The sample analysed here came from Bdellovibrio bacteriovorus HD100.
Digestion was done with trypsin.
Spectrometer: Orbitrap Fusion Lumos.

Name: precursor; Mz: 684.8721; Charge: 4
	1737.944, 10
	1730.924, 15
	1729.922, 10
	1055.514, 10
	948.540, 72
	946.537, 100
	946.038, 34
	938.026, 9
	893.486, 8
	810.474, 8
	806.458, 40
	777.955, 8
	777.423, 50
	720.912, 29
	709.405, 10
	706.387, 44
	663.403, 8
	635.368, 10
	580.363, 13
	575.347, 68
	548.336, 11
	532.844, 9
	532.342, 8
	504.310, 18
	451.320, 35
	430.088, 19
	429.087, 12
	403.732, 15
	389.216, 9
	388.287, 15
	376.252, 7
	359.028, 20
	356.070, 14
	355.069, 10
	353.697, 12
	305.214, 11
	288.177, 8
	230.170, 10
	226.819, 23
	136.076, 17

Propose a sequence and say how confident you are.
[TMTpro]-AQAMAYDQIDK[TMTpro]SPEEK[TMTpro]
Assignment confidence: 99%

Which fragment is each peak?
imm. Y (136.076); tag ion (305.214); b1 (376.252); y4²⁺ (403.732); y1 (451.320); b2 (504.310); int DK[TMTpro] (548.336); b3 (575.347); y2 (580.363); int DK[TMTpro]S (635.368); y6²⁺ (663.403); b4 (706.387); y3 (709.405); y7²⁺ (720.912); b5 (777.423); y4 (806.458); y5 (893.486); b7 (1055.514)

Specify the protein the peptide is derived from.
Elongation factor Tu (tuf, Q6MJ00), residues 42 to 57.

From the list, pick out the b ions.
b1, b2, b3, b4, b5 and b7.

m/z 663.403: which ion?
What appears at m/z 663.403 is y6²⁺, namely the last 6 residues (KSPEEK), charge 2+.